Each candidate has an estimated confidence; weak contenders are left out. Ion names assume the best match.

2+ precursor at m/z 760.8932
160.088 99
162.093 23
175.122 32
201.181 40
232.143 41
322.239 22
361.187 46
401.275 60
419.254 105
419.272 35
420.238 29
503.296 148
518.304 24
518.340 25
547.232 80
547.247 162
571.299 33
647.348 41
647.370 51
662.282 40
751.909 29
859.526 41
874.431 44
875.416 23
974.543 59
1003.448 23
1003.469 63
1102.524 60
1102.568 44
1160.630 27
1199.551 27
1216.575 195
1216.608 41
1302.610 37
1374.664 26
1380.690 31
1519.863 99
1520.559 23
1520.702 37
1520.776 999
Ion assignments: y(1) = 175.122 | y(2) = 232.143 | y(3) = 361.187 | y(5) = 547.247 | y(6) = 662.282 | y(8) = 874.431 | y(9) = 1003.469 | y(10) = 1102.524 | b(1) = 419.254 | b(3) = 647.370 | b(5) = 859.526 | b(6) = 974.543 | b(8) = 1160.630 | precursor-H2O++ = 751.909
Top hit: (+304.21)-NVELVDGEEGR (prob. 0.99)
Formula: C56[13C]7H105N18[15N]O24; Calculated mass: 1519.7785 Da; Error: -4.4 ppm; Backbone bonds with an ion: 8 of 10; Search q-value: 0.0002; Protein: Hexokinase-2 (Hk2, O08528); Protein's organism: Mus musculus; Precursor neutral mass: 1519.772 Da

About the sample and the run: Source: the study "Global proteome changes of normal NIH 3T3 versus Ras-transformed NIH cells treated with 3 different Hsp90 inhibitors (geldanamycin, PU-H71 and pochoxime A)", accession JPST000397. Species: Mus musculus. Conditions of this sample: material: cultured fibroblast cells; time: 24 h treatment; medium: DMEM with 10% fetal bovine serum; mixed in run: normal NIH-3T3 and Ras-transformed NIH-3T3 cells treated with vehicle (DMSO), geldanamycin, PU-H71 or pochoxime A. Protein digestion was performed with trypsin. The mass spectrometer was TripleTOF 5600.